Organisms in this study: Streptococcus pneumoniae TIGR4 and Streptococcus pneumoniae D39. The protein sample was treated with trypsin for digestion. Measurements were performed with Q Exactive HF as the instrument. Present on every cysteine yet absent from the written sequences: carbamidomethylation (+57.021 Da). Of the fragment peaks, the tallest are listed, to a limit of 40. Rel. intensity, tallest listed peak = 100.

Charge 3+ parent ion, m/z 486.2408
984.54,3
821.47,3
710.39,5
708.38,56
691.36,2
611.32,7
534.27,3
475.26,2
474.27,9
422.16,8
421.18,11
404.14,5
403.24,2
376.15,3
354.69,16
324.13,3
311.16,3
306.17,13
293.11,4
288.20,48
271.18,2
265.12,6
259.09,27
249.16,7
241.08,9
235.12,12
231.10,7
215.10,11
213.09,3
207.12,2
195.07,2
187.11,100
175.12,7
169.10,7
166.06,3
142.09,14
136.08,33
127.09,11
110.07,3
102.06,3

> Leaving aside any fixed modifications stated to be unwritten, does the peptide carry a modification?
None.

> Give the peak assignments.
y1 +R = 175.12 | y2 +L = 288.20 | y3 +D = 403.24 | y4 +A = 474.27 | y5 +H = 611.32 | y5++ = 306.17 | y6 +P = 708.38 | y6++ = 354.69 | y7 +I = 821.47 | y8 +Y = 984.54 | b2 +DV = 215.10 | y2-NH3 = 271.18 | y6-NH3 = 691.36 | a2 = 187.11 | internal-PH-CO = 207.12 | internal-EE-CO = 231.10 | internal-PH = 235.12 | internal-EE-H2O = 241.08 | internal-EE = 259.09 | internal-EY-CO = 265.12 | internal-EY = 293.11 | internal-HAD = 324.13 | internal-PHAD = 421.18 | internal-PHADL = 534.27 | immonium E = 102.06 | immonium H = 110.07 | immonium Y = 136.08

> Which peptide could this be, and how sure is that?
#1 DVEEYIPHADLR (99%)

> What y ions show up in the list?
y1, y2, y3, y4, y5, y6, y7 and y8.

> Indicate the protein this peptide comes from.
Small ribosomal subunit protein uS9 (rpsI, Q04MF5, Streptococcus pneumoniae), residues 34 to 45.

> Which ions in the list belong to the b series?
b2.